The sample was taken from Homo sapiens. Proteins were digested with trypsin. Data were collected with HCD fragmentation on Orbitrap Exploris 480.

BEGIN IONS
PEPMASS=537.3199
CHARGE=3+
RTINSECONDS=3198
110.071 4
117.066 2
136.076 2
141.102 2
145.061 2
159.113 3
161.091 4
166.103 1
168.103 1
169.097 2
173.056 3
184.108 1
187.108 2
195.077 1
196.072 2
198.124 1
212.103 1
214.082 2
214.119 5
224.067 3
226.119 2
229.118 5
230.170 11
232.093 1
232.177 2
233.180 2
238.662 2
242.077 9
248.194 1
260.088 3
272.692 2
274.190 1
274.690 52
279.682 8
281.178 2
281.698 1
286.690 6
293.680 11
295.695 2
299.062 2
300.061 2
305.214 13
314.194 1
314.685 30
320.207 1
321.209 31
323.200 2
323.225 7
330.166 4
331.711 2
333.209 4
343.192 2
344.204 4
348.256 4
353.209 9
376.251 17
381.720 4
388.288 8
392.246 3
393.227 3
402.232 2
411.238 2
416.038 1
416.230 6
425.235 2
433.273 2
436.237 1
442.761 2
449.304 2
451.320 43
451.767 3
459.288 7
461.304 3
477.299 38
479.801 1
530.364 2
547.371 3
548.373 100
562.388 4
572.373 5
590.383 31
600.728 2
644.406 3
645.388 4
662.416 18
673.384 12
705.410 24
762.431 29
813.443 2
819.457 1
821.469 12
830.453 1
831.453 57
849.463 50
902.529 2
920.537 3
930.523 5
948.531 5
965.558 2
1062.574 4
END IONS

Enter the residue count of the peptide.
Peptide length = 10 residues.

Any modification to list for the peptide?
Yes. Modification list: a TMTpro tag on the N-terminus and a TMTpro tag on K10.

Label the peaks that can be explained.
y1 +K[+304.2071] = 451.320; y2 +P = 548.373; y2^2 = 274.690; y3 +N = 662.416; y3^2 = 331.711; b1 +[+304.2071]-A = 376.251; b2 +T = 477.299; b3 +I = 590.383; b4 +D = 705.410; b5 +G = 762.431; b6 +S = 849.463; b7 +V = 948.531; b8 +N = 1062.574; y2-H2O = 530.364; y3-H2O = 644.406; y3-NH3 = 645.388; y3-NH3^2 = 323.200; b2-H2O = 459.288; b3-H2O = 572.373; b6-H2O = 831.453; b7-H2O = 930.523; a1 = 348.256; a2 = 449.304; a3 = 562.388; a6 = 821.469; a7 = 920.537; internal-GS-CO = 117.066; internal-GS = 145.061; internal-SV-CO = 159.113; internal-SV-H2O = 169.097; internal-DG = 173.056; internal-NP-CO = 184.108; internal-SV = 187.108; internal-NP = 212.103; internal-VN = 214.119; internal-ID = 229.118; internal-DGS-H2O = 242.077; internal-DGS = 260.088; internal-TID = 330.166; whole tag = 305.214

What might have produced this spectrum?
{"[+304.2071]-ATIDGSVNPK[+304.2071]": "99%"}